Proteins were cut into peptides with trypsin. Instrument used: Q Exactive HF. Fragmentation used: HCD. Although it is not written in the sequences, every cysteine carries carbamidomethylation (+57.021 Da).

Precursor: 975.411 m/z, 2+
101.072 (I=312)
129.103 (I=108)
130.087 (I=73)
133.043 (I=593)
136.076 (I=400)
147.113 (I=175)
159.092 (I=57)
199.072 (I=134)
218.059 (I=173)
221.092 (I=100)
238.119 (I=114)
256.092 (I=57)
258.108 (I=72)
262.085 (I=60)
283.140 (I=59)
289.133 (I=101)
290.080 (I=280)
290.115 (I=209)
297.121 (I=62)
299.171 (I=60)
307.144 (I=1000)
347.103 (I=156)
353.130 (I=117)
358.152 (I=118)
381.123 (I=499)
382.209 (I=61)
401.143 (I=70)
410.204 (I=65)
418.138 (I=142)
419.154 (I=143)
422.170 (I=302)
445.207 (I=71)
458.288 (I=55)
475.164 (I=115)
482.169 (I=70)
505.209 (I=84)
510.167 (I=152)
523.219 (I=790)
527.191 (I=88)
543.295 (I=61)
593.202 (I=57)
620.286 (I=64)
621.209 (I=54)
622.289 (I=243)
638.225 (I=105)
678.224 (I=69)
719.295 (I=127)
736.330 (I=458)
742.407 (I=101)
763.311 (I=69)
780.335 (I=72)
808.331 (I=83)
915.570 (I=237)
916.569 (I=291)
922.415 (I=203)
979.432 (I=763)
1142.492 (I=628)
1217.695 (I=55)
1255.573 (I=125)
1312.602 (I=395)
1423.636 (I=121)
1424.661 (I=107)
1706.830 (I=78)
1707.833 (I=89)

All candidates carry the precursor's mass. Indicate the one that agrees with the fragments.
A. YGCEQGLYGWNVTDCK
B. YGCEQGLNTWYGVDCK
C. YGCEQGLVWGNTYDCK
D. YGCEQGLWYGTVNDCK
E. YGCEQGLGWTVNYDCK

YGCEQGLYGWNVTDCK, candidate A. Matching the b and y ions to the spectrum gives 16 for A, 11 for B, 11 for C, 12 for D and 11 for E.

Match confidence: high
Labelled peaks: Imm-Q = 101.072; y1-H2O = 129.103; y1-NH3 = 130.087; Imm-C(cam) = 133.043; Imm-Y = 136.076; y1 = 147.113; Imm-W = 159.092; internal-GC = 218.059; b2 = 221.092; internal-EQ = 258.108; internal-CE-CO = 262.085; y2-H2O = 289.133; internal-CE = 290.080; y2-NH3 = 290.115; internal-QGL = 299.171; y2 = 307.144; internal-GCE = 347.103; a3 = 353.130; internal-GWN = 358.152; b3 = 381.123; internal-CEQ = 418.138; y3 = 422.170; internal-GCEQ = 475.164; a4 = 482.169; y4-H2O = 505.209; b4 = 510.167; y4 = 523.219; y5 = 622.289; b5 = 638.225; b6-NH3 = 678.224; y6 = 736.330; a7 = 780.335; b7 = 808.331; y7 = 922.415; y8 = 979.432; y9 = 1142.492; y10 = 1255.573; y11 = 1312.602; y12-NH3 = 1423.636